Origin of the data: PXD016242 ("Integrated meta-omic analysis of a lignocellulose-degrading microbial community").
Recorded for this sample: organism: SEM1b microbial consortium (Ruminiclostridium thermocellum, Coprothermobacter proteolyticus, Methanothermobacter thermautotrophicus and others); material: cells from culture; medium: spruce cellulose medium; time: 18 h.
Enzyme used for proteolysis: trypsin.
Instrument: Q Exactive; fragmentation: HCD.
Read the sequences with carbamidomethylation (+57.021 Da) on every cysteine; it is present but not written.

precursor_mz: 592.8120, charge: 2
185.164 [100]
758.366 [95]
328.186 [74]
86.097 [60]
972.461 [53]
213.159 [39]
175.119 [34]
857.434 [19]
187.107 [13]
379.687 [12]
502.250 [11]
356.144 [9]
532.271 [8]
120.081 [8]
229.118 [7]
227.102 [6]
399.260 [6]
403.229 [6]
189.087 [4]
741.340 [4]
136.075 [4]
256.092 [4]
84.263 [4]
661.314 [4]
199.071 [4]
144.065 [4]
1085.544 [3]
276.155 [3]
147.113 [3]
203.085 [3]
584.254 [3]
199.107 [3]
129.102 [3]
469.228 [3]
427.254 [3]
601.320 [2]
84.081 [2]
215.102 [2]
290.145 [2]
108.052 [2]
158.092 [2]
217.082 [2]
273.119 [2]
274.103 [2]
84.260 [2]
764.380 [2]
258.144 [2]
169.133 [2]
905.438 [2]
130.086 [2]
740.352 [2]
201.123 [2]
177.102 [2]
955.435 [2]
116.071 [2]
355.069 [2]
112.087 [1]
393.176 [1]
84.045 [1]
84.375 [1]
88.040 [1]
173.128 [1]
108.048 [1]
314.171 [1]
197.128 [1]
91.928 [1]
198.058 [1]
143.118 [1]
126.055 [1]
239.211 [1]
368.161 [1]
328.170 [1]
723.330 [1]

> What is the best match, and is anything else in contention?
{"VIDVPEEIDR": "confident, 99%"}

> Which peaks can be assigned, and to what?
y(1) at 175.119, y(2) at 290.145, y(3) at 403.229, y(4) at 532.271, y(5) at 661.314, y(6) at 758.366, y(6)++ at 379.687, y(7) at 857.434, y(8) at 972.461, y(9) at 1085.544, b(2) at 213.159, b(3) at 328.186, b(4) at 427.254, y(1)-NH3 at 158.092, y(2)-NH3 at 273.119, y(6)-H2O at 740.352, y(6)-NH3 at 741.340, y(8)-NH3 at 955.435, b(7)-H2O at 764.380, a(2) at 185.164, a(4) at 399.260, VP-CO internal at 169.133, DV-CO internal at 187.107, VP internal at 197.128, PE-CO internal at 199.107, ID-CO internal at 201.123, DV internal at 215.102, PE internal at 227.102, ID internal at 229.118, PEE internal at 356.144, PEEI internal at 469.228, PEEID internal at 584.254, imm. E-H2O at 84.045, imm. L/I at 86.097, imm. D at 88.040, imm. R-NH3 at 112.087

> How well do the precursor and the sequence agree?
m/z calculated: 592.8115. Resulting error: +0.8 ppm.

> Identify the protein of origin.
Adenosylhomocysteinase (ahcY, A3DEQ3, Acetivibrio thermocellus), residues 376 to 385.